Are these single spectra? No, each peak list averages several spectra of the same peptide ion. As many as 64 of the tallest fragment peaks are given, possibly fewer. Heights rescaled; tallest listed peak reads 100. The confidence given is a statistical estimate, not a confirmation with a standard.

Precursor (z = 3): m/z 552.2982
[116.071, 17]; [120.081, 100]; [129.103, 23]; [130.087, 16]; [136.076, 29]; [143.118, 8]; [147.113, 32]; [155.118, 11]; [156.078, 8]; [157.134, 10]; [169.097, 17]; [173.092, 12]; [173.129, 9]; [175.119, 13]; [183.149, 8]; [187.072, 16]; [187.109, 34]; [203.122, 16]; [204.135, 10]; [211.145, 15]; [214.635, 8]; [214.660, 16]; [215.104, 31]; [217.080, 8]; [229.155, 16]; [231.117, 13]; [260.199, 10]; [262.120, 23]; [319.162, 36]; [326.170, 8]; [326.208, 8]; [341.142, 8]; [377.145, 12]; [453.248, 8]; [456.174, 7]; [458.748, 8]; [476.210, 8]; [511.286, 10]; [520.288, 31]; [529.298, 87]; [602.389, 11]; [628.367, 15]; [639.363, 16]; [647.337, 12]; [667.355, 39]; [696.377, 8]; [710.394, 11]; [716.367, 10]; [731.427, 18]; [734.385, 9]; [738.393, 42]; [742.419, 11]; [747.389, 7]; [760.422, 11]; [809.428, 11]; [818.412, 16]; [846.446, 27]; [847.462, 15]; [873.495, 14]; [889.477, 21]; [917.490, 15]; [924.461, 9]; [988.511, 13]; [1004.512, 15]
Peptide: TRVYFAADEQTLLK, probability 99%
Modifications: none
Share of listed intensity explained: 41%
From protein: Negative modulator of initiation of replication (seqA, P0AFY8)
Species: Escherichia coli
Order taken from the database: T1-Y4, Q10-L12
Labelled peaks: 120.08 is imm. F | 129.10 is y1-H2O | 130.09 is y1-NH3 | 136.08 is imm. Y | 147.11 is y1 | 229.16 is y4-NH3 2+ | 260.20 is y2 | 520.29 is b4 | 602.39 is y5 | 639.36 is a5 | 667.36 is b5 | 710.39 is a6 | 731.43 is y6 | 738.39 is b6 | 809.43 is b7 | 846.45 is y7 | 847.46 is y7 iso1 | 917.49 is y8 | 924.46 is b8

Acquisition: The sample under study is from Escherichia coli. Fragmentation type: HCD.